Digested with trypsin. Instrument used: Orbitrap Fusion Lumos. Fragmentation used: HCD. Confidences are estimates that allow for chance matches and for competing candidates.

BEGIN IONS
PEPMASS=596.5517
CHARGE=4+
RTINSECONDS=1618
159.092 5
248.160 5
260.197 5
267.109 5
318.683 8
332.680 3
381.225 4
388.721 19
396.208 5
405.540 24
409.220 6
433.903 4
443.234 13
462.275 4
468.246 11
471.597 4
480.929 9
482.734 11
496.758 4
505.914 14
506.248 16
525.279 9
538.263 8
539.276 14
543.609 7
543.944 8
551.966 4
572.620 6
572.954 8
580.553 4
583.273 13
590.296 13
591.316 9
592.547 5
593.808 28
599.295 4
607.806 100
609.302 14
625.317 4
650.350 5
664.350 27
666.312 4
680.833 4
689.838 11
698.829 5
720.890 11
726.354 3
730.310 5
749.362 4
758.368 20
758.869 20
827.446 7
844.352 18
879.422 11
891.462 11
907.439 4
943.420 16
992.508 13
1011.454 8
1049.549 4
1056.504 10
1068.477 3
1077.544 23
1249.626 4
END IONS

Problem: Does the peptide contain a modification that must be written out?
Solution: Yes, it carries oxidation on M16 and deamidation on N17.

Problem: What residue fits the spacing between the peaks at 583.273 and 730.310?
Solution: The difference is 147.037, which corresponds to methionine (M) with oxidation, residue mass 147.035.

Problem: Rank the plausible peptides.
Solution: AADRIHQDGIHILVNM[+15.9949]N[+0.9840]GYTK
Reliability: 99%

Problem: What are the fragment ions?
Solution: b11²⁺ 607.806, b6 664.350, b11³⁺ 405.540, b10 1077.544, y7 844.352, y8 943.420, b10²⁺ 539.276, y5 583.273, y9-CH4SO 992.508, b12³⁺ 443.234, y4 468.246, b9²⁺ 482.734, y8-CH4SO 879.422, b13²⁺ 720.890, y9 1056.504, b13³⁺ 480.929, b15²⁺ 827.446, y6 730.310, y2 248.160, y6-CH4SO 666.312, b15³⁺ 551.966, b11-NH3²⁺ 599.295, b8 907.439, precursor-CH4SO⁴⁺ 580.553, a10 1049.549, b6²⁺ 332.680

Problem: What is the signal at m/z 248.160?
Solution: mz=248.160; ion=y2; description=the last 2 residues (TK), charge 1+